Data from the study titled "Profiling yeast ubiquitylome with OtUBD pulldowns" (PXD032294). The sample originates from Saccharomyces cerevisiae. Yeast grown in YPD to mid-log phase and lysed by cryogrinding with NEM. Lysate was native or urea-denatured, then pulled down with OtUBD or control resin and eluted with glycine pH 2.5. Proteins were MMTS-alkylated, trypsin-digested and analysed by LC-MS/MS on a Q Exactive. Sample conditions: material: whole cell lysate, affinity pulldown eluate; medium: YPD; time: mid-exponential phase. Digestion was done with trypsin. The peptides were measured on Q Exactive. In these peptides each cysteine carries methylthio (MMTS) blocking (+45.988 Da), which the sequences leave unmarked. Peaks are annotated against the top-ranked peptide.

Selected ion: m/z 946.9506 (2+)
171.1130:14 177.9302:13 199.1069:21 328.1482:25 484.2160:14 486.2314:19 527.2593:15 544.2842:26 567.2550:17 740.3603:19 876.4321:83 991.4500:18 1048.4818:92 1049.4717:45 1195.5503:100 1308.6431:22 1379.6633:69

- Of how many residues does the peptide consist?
  Residue count: 18.

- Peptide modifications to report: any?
  Yes, list deamidation on N9.

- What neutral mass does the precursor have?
  In daltons, 1891.887, from (m/z − 1.00728) × 2.

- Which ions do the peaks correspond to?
  544.28,y5
876.43,y9
991.45,y10
1048.48,y11
1195.55,y12
1308.64,y13
1379.66,y14
199.11,b2
328.15,b3
527.26,y5-NH3
567.26,b5-H2O
171.11,a2
484.22,int. PEWA

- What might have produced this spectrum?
  TPEWALFGN(+0.98)GGFAPGNTR (0.99)

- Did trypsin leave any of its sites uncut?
  Zero missed sites.